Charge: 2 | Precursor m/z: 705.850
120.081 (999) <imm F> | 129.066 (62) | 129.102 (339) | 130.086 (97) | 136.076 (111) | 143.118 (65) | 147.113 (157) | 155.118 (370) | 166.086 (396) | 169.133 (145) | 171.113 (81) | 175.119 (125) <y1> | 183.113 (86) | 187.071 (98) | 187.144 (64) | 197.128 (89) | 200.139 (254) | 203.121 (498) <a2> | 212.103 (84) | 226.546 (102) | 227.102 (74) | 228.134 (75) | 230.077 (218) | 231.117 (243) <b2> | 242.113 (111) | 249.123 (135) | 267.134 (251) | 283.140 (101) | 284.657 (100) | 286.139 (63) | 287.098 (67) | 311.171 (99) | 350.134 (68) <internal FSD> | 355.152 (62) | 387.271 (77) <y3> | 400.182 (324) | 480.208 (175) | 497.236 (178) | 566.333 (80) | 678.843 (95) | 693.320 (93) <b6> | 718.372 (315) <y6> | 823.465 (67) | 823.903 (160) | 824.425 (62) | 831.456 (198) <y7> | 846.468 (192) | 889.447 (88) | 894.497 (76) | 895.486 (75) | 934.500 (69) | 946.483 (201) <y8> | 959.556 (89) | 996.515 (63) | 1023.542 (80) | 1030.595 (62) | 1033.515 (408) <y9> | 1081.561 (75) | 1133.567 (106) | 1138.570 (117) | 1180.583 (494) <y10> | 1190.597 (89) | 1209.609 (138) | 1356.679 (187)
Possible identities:
#1 VMFSDISEDIVR (confident)
Calculated monoisotopic mass: 1409.6861 Da
Explained intensity: 36%
Bonds covered: 7 of 11
Species: Fervidobacterium pennivorans
Order not shown by the fragments: V1-M2, S7-D9, I10-V11

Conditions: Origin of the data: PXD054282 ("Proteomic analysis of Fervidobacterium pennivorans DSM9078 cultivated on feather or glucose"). Derived from Fervidobacterium pennivorans DSM 9078. Sample details: strain: DSM 9078; genome: CP003260. Protein cleavage by trypsin. The spectra were recorded on Orbitrap Exploris 480.